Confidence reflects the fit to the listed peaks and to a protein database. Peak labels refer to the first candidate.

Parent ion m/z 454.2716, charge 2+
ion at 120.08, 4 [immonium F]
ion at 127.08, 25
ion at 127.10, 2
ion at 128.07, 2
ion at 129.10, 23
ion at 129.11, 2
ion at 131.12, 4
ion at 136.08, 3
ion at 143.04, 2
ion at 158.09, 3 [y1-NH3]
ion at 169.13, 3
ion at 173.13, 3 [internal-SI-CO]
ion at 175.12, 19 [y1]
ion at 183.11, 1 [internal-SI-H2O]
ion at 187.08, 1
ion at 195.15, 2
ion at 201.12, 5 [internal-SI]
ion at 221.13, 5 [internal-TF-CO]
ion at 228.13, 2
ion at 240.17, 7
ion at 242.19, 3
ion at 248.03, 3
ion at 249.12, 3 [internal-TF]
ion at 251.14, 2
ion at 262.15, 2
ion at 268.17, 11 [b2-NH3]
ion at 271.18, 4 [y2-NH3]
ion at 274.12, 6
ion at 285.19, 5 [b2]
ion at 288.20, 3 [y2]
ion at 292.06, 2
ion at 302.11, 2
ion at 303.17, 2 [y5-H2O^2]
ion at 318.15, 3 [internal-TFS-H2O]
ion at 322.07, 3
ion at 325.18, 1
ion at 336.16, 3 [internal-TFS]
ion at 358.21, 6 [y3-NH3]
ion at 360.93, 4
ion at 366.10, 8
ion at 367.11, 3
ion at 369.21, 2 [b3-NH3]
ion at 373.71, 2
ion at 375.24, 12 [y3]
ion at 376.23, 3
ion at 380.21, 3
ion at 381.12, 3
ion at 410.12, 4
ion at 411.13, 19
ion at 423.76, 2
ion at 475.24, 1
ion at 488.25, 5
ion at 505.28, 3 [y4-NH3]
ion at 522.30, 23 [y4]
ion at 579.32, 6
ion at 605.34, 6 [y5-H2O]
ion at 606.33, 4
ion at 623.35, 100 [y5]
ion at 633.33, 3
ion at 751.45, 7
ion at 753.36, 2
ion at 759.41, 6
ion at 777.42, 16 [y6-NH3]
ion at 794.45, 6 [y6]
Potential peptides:
1. LK(+43.01)TFSIR 0.85
2. another sequence or form 0.15
Molecular formula: C41H70N12O11
Monoisotopic mass: 906.5287 Da
Precursor mass error: -0.1 ppm
Bonds covered: 6 of 6
Residues the ladder does not order: none

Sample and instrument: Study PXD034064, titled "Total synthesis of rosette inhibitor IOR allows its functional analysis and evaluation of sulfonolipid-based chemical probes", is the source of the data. Peptides were generated by digestion with trypsin.